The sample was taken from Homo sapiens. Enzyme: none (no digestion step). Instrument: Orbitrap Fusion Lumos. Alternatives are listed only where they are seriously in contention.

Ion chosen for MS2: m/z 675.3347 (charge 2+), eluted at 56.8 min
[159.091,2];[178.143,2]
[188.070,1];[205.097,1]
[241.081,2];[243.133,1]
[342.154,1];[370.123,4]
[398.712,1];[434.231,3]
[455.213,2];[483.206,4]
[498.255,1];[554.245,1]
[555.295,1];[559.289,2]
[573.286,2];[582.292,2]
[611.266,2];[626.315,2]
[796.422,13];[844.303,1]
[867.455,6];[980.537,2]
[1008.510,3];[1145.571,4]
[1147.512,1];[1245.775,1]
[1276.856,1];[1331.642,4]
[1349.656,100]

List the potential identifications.
(-17.03)-QEELAGLQRHW
Match probability: 99%
Other candidates: -

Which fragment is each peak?
- y1, 205.097
- y2, 342.154
- y3, 498.255
- y4, 626.315
- y6, 796.422
- y6^2, 398.712
- y7, 867.455
- y7^2, 434.231
- y8, 980.537
- y9^2, 555.295
- b2, 241.081
- b3, 370.123
- b4, 483.206
- b5, 554.245
- b6, 611.266
- b9, 1008.510
- b10, 1145.571
- b10^2, 573.286
- a4, 455.213
- precursor, 1349.656
- imm(W), 159.091